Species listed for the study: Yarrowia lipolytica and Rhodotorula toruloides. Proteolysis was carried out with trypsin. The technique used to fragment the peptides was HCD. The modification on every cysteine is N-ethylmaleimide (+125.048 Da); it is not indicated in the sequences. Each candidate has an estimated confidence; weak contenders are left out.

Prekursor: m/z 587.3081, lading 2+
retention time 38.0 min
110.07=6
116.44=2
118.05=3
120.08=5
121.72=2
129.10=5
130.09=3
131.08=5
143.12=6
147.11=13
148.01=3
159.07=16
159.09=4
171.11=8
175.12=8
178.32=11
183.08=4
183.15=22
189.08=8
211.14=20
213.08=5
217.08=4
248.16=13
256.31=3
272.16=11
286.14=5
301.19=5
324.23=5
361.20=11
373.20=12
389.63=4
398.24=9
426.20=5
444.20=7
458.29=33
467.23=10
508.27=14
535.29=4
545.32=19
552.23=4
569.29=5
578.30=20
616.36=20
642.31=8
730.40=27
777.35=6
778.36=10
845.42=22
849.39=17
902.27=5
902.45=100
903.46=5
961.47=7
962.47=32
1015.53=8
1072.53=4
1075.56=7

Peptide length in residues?
12 residues in total.

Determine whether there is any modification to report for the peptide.
Yes - deamidation on N5.

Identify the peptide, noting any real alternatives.
TGLGN(deam)NASPLTK - 0.98

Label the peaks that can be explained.
129.10  y1-H2O
130.09  y1-NH3
131.08  a2
143.12  GL-CO internal
147.11  y1
159.07  b2
171.11  GL internal
183.15  PL-CO internal
211.14  PL internal
248.16  y2
272.16  b3
286.14  LGN(deam) internal
426.20  b5-H2O
444.20  b5
458.29  y4
508.27  y10^2
545.32  y5
578.30  precursor-H2O^2
616.36  y6
730.40  y7
845.42  y8
902.45  y9
1015.53  y10

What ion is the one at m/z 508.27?
Peak m/z 508.27 -> y10^2: the last 10 residues (LGNNASPLTK), charge 2+.

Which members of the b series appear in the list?
b2, b3 and b5.

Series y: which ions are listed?
y1, y2, y4, y5, y6, y7, y8, y9 and y10.